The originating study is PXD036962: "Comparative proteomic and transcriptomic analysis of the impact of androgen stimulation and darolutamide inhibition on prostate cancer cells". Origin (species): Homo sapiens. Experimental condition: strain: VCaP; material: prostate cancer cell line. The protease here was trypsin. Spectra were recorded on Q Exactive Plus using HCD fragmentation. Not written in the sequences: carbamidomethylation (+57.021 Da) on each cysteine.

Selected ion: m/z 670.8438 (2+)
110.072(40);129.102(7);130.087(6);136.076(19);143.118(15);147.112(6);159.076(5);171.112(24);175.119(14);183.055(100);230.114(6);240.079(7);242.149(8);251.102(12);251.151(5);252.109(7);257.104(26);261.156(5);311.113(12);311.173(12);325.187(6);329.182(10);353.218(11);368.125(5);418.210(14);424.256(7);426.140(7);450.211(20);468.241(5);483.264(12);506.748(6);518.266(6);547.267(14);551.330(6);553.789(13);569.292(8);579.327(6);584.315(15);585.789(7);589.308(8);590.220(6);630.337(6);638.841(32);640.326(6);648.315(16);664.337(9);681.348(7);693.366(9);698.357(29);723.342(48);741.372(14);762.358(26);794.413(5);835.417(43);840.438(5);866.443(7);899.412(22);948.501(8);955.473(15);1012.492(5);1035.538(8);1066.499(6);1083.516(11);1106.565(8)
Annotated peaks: 110.072 (imm H), 143.118 (a2), 171.112 (b2), 175.119 (y1), 230.114 (AAS internal), 242.149 (b3), 311.173 (b4-H2O), 329.182 (b4), 424.256 (b5-H2O), 450.211 (y4), 483.264 (y5-CH4SO), 506.748 (y9²⁺), 547.267 (y5), 551.330 (a6), 553.789 (y11-CH4SO²⁺), 579.327 (b6), 584.315 (y6-CH4SO), 585.789 (y11²⁺), 638.841 (parent-CH4SO²⁺), 648.315 (y6), 693.366 (b7), 698.357 (y7-CH4SO), 762.358 (y7), 794.413 (b8), 835.417 (y8-CH4SO), 899.412 (y8), 948.501 (y9-CH4SO), 1012.492 (y9), 1106.565 (y11-CH4SO)
Candidate: VAASLHNTPM(+15.99)GAR
Probability: 99%
Other candidates: none found
Modified residues: oxidation on M10
Chemical formula: C55H93N19O18S
Theoretical neutral mass: 1339.6667 Da
Intensity explained: 50%
Organism: Homo sapiens
Measured neutral mass: 1339.673 Da
Stretches of unproven order: V1-A2, M10-A12